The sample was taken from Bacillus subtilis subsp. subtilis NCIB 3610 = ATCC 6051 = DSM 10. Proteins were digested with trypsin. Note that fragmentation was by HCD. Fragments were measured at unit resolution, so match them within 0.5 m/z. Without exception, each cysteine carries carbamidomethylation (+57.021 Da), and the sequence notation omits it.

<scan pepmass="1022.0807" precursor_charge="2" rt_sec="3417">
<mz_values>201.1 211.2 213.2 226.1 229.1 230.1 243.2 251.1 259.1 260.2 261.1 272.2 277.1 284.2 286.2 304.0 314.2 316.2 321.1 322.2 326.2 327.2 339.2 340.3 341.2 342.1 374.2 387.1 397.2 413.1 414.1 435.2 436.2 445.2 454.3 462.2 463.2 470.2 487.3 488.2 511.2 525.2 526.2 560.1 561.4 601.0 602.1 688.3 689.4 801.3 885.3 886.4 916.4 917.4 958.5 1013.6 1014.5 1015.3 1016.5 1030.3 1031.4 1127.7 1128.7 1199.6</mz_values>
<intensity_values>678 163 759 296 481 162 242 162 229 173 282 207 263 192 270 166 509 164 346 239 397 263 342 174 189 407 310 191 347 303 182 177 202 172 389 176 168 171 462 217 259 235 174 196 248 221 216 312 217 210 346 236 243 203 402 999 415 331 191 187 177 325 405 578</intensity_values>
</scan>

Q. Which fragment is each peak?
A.
y3 +AKR 374.2
y4 +I 487.3
y10 1127.7
y17^2 958.5
b2 +KP 226.1
b3 +I 339.2
b4 +D 454.3
b5 +A 525.2
b6 +Y 688.3
b7 +L 801.3
b8 +D 916.4
y2-17 286.2
y4-17 470.2
b3-18 321.1
b4-18 436.2

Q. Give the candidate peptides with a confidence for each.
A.
#1 KPIDAYLDIEGIIDIAKR, 0.99

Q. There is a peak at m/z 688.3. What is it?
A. m/z 688.3 is assigned as b6, that is, the first 6 residues (KPIDAY), charge 1+.

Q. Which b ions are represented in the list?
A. b2, b3, b4, b5, b6, b7 and b8.

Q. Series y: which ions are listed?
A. y3, y4, y10 and y17.